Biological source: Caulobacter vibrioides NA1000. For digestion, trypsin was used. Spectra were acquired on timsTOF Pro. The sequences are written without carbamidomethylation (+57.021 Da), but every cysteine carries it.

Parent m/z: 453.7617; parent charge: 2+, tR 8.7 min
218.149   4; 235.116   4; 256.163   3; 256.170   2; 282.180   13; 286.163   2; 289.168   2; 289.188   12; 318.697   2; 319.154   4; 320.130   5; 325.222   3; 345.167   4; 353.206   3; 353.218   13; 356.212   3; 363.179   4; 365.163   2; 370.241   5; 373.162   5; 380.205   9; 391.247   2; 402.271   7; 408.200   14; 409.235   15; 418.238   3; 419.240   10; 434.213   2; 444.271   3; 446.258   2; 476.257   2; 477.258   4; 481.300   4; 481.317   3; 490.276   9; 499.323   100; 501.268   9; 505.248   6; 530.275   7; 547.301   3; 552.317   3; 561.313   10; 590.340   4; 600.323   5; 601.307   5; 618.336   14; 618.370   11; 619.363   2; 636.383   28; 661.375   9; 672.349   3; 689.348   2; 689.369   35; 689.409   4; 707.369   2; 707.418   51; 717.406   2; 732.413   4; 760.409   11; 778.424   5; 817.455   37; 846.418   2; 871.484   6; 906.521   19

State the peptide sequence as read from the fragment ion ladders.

From precursor m/z 453.7617 and charge 2+, the neutral mass comes to 905.509 Da.

From the C-terminus, the y series, with water plus one proton (19.018) as its origin:
y2 218.149: +199.131 = a gap consistent with A + K
y3 289.188: +71.039 = A
y4 402.271: +113.083 = L/I
y5 499.323: +97.052 = P
y6 636.383: +137.060 = H
y7 707.418: +71.035 = A
Whole peptide (MH+) minus the last y ion: 199.10 = a gap consistent with A + Q

Reading the b ions from the N-terminus, with a proton (1.007) as the start:
b 408.200: +407.193 = a gap that this step does not resolve
b 505.248: +97.048 = P
b 618.336: +113.088 = L/I
b 689.369: +71.033 = A
b 760.409: +71.040 = A
End of the b ladder to MH+ - H2O: 128.10 = K

Partial sequence: <gap 199.10>AHPLAAK. L is written for L/I.

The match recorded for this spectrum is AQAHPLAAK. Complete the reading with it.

199.10: AQ, 199.096 by calculation
The whole peptide comes to 905.508 Da, against 905.509 measured.

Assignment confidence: near certain
Fragment assignments: 218.149 -> y2 +AK, 289.188 -> y3 +A, 402.271 -> y4 +L, 499.323 -> y5 +P, 636.383 -> y6 +H, 318.697 -> y6^2+, 707.418 -> y7 +A, 418.238 -> y8^2+ +Q, 408.200 -> b4, 505.248 -> b5 +P, 618.336 -> b6 +L, 689.369 -> b7 +A, 760.409 -> b8 +A, 619.363 -> y6-NH3, 600.323 -> b6-H2O, 601.307 -> b6-NH3, 672.349 -> b7-NH3, 380.205 -> a4, 477.258 -> a5, 590.340 -> a6, 661.375 -> a7, 732.413 -> a8, 282.180 -> internal PLA, 353.218 -> internal PLAA, 419.240 -> internal AHPL, 434.213 -> internal QAHP